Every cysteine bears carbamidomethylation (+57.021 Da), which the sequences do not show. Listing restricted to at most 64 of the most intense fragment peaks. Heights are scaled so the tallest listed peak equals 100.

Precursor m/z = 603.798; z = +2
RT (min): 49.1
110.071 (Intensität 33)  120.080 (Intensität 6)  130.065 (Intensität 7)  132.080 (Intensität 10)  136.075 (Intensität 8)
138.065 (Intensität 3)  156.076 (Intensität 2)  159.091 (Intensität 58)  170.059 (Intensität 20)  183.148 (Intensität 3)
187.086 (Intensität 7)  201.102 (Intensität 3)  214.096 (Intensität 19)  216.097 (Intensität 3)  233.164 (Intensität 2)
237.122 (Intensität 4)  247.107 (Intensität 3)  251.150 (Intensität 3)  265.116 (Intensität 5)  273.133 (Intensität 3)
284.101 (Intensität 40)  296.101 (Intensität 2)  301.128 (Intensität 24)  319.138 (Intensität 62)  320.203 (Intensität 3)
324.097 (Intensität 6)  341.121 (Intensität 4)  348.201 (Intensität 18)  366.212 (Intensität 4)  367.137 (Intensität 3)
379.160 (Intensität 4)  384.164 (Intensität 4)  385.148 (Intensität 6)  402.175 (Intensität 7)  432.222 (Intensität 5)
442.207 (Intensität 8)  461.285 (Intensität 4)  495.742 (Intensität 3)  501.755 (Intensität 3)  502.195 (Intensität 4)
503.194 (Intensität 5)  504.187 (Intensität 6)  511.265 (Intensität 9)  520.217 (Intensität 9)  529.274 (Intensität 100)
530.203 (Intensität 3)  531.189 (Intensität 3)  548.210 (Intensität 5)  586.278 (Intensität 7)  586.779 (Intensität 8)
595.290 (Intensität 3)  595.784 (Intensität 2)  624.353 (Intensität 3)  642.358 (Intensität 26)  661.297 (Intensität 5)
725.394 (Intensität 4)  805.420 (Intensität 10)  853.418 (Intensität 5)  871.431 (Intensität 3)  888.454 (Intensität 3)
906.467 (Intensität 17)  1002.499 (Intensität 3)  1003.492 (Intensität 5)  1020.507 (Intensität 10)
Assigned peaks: 319.138 -> y2, 432.222 -> y3, 529.274 -> y4, 642.358 -> y5, 805.420 -> y6, 906.467 -> y7, 1020.507 -> y8, 301.128 -> b2, 402.175 -> b3, 888.454 -> b7, 511.265 -> y4-18, 1002.499 -> y8-18, 501.755 -> y8-18^2, 284.101 -> b2-17, 384.164 -> b3-18, 385.148 -> b3-17, 548.210 -> b4-17, 661.297 -> b5-17, 871.431 -> b7-17, 273.133 -> a2, 216.097 -> internal-NT, 237.122 -> internal-TY-28, 247.107 -> internal-TY-18, 251.150 -> internal-LH, 265.116 -> internal-TY, 348.201 -> internal-PLH, 379.160 -> internal-NTY, 461.285 -> internal-IPLH, 110.071 -> imm H, 136.075 -> imm Y, 159.091 -> imm W
First choice: WNTYIPLHY
Assignment confidence: 0.99
Other contenders: nothing close
Mods: none; Chemical formula: C60H79N13O14; Calculated mass: 1205.5869 Da; Matched intensity: 73%; Bonds covered: 7 of 8; Protein: Starch-binding domain-containing protein 1 (STBD1, O95210); Location: 293-301; Taxon: Homo sapiens; Precursor neutral mass: 1205.581 Da; Stretches of unproven order: H8-Y9

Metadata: This sample is of Homo sapiens origin. The data were collected using HCD fragmentation.